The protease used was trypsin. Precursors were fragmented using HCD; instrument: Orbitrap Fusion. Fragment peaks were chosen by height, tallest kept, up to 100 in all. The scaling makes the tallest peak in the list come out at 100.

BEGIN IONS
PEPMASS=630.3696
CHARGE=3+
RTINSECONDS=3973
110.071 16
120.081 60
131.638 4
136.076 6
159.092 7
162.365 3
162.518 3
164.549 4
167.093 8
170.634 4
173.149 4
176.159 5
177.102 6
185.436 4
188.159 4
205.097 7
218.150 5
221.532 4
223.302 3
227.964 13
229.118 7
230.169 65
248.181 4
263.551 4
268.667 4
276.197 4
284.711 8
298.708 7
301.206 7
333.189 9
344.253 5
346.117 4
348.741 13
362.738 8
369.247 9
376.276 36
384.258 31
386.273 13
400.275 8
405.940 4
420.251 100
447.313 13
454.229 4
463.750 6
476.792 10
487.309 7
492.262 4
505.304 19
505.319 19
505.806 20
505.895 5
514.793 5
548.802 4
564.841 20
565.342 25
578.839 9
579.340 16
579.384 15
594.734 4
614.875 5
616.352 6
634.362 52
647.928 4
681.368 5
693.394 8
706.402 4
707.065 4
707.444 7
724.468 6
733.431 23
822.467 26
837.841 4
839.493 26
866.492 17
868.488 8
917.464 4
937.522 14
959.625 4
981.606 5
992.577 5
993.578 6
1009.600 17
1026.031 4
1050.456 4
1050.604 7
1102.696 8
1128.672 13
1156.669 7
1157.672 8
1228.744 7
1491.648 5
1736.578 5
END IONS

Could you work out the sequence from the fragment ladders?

For precursor m/z 630.3696 and charge 3+: neutral mass 1888.087 Da.

Starting from water plus a proton (19.018), the y series reads from the C-terminus:
y1 376.276: +357.258 = K(+229.16)
y2 505.319: +129.043 = E
y3 634.362: +129.043 = E
y4 733.431: +99.069 = V
y6 937.522: +204.091 = a gap consistent with F + G
y7 1050.604: +113.082 = L/I
From the last y ion to the intact peptide (MH+): 838.49 = unidentified residues

b-ion ladder, read starting at the N-terminus, from a single proton (1.007):
b1 386.273: +385.266 = R with the terminal +229.16
b? 724.468: +338.195 = unidentified residues
b? 839.493: +115.025 = D
b? 1009.600: +170.107 = a gap consistent with A + V, or G + L/I
b? 1156.669: +147.069 = F

The complement of y 937.522 lies 57.02 from b 1009.600: G

Together the steps give [+229.1629]-R<338.195>DLGFVEEK[+229.1629], with each open stretch written as its mass. Mass does not tell L from I, so L stands for either.

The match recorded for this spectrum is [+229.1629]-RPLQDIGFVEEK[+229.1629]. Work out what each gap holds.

Gap 338.195 -> PLQ (338.195)
The peptide's calculated mass is 1888.082 Da.

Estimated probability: 99%
Annotation:
b5++: 420.251
cleaved tag: 230.169
immonium F: 120.081
y3: 634.362
y1: 376.276
b5-NH3: 822.467
b5: 839.493
y4: 733.431
b7++ M+1: 505.806
y2: 505.319
b7++: 505.304
b7: 1009.600
b3-NH3: 579.384
y6: 937.522
b1: 386.273
a8: 1128.672
b6++: 476.792
b8++: 578.839
b8 M+1: 1157.672
b4++: 362.738
b3++: 298.708
int GF: 205.097
b8: 1156.669
y7: 1050.604
b4-NH3: 707.444
y2-H2O: 487.309
int DI: 229.118
b7-NH3 M+1: 993.578
int GF-CO: 177.102
y3-H2O: 616.352
b4: 724.468
a7: 981.606
b7-NH3: 992.577
int PLQD: 454.229